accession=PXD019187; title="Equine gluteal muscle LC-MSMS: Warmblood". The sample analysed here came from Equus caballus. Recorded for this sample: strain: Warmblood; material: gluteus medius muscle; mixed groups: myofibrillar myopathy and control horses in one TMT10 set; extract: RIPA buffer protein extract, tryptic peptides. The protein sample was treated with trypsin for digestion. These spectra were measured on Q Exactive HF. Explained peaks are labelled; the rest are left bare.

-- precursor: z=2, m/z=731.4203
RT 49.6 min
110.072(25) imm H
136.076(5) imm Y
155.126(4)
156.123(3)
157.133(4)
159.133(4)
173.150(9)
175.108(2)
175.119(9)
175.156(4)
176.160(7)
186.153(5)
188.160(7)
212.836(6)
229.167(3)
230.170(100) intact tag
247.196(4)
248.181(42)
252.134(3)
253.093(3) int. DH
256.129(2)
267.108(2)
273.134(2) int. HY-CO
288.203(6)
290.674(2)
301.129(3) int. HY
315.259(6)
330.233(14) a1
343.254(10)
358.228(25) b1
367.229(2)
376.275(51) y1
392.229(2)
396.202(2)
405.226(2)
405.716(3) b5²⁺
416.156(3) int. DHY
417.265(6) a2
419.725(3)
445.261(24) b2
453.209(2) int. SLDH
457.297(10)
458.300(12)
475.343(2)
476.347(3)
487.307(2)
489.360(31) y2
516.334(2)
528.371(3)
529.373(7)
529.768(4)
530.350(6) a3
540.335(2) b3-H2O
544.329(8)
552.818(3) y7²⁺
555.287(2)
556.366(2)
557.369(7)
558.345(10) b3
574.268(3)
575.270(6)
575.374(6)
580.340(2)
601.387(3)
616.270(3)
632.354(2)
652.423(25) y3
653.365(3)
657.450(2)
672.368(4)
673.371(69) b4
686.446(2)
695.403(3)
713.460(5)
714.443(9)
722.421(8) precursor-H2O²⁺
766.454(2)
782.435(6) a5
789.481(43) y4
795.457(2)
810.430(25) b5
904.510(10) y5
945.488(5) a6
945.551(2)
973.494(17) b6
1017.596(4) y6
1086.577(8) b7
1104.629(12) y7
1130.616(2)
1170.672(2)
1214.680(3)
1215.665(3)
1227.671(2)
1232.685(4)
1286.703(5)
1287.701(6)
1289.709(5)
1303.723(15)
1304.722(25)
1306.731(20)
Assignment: (tmt)-QSLDHYLK(tmt), 99%
Elemental formula: C61[13C]8H110N14[15N]2O18; Precursor mass error: -9.1 ppm; Explained intensity: 60%; Backbone bonds with an ion: 7 of 7; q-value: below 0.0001; Protein: Carnitine O-acetyltransferase (CRAT, A0A9L0RUL7); Protein positions: 45-52; Protein's organism: Equus caballus; Residues whose order the peaks leave open: none